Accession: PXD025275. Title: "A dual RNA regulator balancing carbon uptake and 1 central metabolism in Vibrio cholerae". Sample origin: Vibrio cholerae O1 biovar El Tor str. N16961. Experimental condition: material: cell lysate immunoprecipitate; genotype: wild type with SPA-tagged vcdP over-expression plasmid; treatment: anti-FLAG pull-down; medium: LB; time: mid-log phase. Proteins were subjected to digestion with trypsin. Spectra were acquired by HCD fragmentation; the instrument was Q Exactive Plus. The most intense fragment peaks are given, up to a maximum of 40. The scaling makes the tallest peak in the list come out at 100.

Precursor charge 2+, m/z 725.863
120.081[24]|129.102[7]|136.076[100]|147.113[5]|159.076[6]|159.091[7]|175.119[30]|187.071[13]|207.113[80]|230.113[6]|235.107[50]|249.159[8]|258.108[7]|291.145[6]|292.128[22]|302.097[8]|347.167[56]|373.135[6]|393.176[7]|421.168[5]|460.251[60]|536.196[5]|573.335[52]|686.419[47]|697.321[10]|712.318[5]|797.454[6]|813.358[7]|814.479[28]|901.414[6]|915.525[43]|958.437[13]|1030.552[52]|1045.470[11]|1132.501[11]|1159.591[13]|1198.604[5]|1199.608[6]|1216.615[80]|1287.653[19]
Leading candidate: YAGEDTQLIIGDR (0.99)
Chemical formula: C62H99N17O23
Monoisotopic mass: 1449.7100 Da
Matched intensity: 87%
Bonds covered: 11 of 12
Protein: Acyl-[acyl-carrier-protein]--UDP-N-acetylglucosamine O-acyltransferase (lpxA, Q9KPW4)
Location: 77-89
Precursor neutral mass: 1449.711 Da
Annotation: 175.12 = y(1), 347.17 = y(3), 460.25 = y(4), 573.34 = y(5), 686.42 = y(6), 814.48 = y(7), 915.53 = y(8), 1030.55 = y(9), 1159.59 = y(10), 1216.62 = y(11), 1287.65 = y(12), 235.11 = b(2), 292.13 = b(3), 421.17 = b(4), 536.20 = b(5), 797.45 = y(7)-NH3, 1198.60 = y(11)-H2O, 207.11 = a(2), 393.18 = a(4), 159.08 = int GE-CO, 187.07 = int GE, 230.11 = int TQ, 258.11 = int AGE, 302.10 = int GED, 373.14 = int AGED, 136.08 = imm. Y, 1199.61 = y(11)-H2O 13C